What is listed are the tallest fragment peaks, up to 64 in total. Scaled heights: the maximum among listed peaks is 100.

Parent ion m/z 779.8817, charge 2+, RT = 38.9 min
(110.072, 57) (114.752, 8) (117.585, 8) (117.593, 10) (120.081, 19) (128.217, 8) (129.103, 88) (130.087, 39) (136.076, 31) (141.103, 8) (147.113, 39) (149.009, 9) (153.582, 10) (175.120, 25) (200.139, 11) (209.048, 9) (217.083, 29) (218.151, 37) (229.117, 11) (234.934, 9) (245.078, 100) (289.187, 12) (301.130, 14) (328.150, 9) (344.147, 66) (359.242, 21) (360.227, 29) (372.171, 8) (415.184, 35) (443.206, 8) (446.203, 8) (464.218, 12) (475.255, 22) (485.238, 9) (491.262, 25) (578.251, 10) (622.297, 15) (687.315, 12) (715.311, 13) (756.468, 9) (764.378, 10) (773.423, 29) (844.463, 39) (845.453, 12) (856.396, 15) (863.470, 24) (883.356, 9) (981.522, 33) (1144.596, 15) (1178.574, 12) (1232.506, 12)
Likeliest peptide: DEVAYHAANIDAAAK, probability 0.99
Modifications: none; Monoisotopic mass: 1557.7423 Da; Precursor mass error: +4.2 ppm; From protein: Small soluble cyt c (naxL, Q1Q7P4); Measured neutral mass: 1557.749 Da
Peak identities:
(110.072, 57) [immonium H] (114.752, 8) [?] (117.585, 8) [?] (117.593, 10) [?] (120.081, 19) [?] (128.217, 8) [?] (129.103, 88) [y1-H2O] (130.087, 39) [y1-NH3] (136.076, 31) [immonium Y] (141.103, 8) [?] (147.113, 39) [y1] (149.009, 9) [?] (153.582, 10) [?] (175.120, 25) [?] (200.139, 11) [y2-H2O] (209.048, 9) [?] (217.083, 29) [a2] (218.151, 37) [y2] (229.117, 11) [?] (234.934, 9) [?] (245.078, 100) [b2] (289.187, 12) [y3] (301.130, 14) [internal YH] (328.150, 9) [?] (344.147, 66) [b3] (359.242, 21) [?] (360.227, 29) [y4] (372.171, 8) [internal AYH] (415.184, 35) [b4] (443.206, 8) [internal AYHA] (446.203, 8) [?] (464.218, 12) [?] (475.255, 22) [y5] (485.238, 9) [?] (491.262, 25) [y10²⁺] (578.251, 10) [b5] (622.297, 15) [?] (687.315, 12) [a6] (715.311, 13) [b6] (756.468, 9) [?] (764.378, 10) [?] (773.423, 29) [y8] (844.463, 39) [y9] (845.453, 12) [?] (856.396, 15) [?] (863.470, 24) [?] (883.356, 9) [?] (981.522, 33) [y10] (1144.596, 15) [y11] (1178.574, 12) [?] (1232.506, 12) [?]

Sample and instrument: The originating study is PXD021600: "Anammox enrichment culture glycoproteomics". The study covers Candidatus Kuenenia stuttgartensis and Candidatus Brocadia sapporoensis. Recorded for this sample: material: enrichment culture biomass. Protease: trypsin. Instrument: Q Exactive (fragmentation by HCD).